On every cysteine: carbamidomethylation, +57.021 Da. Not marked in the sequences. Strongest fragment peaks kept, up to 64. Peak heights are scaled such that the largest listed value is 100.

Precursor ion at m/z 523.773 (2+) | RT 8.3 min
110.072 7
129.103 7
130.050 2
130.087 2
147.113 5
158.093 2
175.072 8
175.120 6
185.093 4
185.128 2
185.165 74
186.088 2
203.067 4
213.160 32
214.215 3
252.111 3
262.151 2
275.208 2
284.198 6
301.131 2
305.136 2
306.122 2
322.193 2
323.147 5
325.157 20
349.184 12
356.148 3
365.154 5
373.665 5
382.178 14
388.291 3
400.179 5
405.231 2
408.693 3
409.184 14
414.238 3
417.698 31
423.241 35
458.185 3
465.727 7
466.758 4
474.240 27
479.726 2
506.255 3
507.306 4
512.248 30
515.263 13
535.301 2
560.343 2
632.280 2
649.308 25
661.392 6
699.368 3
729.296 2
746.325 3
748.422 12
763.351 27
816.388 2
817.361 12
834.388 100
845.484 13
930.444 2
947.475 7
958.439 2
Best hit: VIANHYSSR (almost certain)
Formula: C45H71N15O14 | Calculated mass: 1045.5305 Da | Share of listed intensity explained: 78% | Backbone bonds with an ion: 8 of 8 | Measured neutral mass: 1045.531 Da | Termini: one end was not made by the enzyme
Explained peaks: imm(H) (110.07), y1-NH3 (158.09), int. SS (175.07), y1 (175.12), int. IA (185.13), a2 (185.17), int. AN (186.09), b2 (213.16), int. NH (252.11), y2 (262.15), b3 (284.20), int. HY (301.13), int. ANH (323.15), y5++ (325.16), y3 (349.18), y6-NH3++ (373.67), y6++ (382.18), y7-H2O++ (408.69), y7-NH3++ (409.18), y7++ (417.70), y8-NH3++ (465.73), y8++ (474.24), a5 (507.31), y4 (512.25), precursor-NH3++ (515.26), b5 (535.30), y5-NH3 (632.28), y5 (649.31), y6-NH3 (746.33), y6 (763.35), y7-NH3 (817.36), y7 (834.39), y8-NH3 (930.44), y8 (947.48)

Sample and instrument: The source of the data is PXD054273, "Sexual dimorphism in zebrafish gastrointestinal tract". Sampled organism(s): Danio rerio. The sample: material: gastrointestinal tract. For digestion, trypsin was used. Acquisition details: instrument Q Exactive HF, fragmentation HCD.